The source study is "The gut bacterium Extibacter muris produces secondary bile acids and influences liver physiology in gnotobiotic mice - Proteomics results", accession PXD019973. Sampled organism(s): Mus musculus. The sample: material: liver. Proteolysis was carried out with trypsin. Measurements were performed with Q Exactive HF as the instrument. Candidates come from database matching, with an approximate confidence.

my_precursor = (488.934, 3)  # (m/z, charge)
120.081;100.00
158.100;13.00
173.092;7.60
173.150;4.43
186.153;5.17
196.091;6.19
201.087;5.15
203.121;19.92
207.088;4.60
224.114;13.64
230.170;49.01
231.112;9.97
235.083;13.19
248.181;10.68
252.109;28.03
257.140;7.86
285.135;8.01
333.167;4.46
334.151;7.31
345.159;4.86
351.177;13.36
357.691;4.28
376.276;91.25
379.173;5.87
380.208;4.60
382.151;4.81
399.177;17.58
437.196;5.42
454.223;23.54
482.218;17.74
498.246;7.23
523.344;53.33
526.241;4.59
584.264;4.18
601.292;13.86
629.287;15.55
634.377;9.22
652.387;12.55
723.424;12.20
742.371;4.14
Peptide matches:
1. MVNHFIAEFK(+229.16) (99%)
Formula: C66[13C]4H106N15[15N]O16S | Monoisotopic mass: 1463.7798 Da | Backbone bonds with an ion: 7 of 9 | Neutral mass: 1463.780 Da | Order taken from the database: M1-N3
Explained peaks: [(120.08, "imm(F)"), (376.28, "y1"), (523.34, "y2"), (230.17, "tag ion"), (252.11, "internal NH"), (454.22, "a4"), (203.12, "a2"), (482.22, "b4"), (399.18, "internal NHF"), (629.29, "b5"), (601.29, "a5"), (224.11, "internal NH-CO"), (351.18, "internal VNH"), (652.39, "y3"), (723.42, "y4"), (634.38, "y3-H2O"), (285.14, "internal HF"), (257.14, "internal HF-CO"), (173.09, "internal AE-CO"), (498.25, "internal VNHF"), (201.09, "internal AE"), (345.16, "b3"), (742.37, "b6")]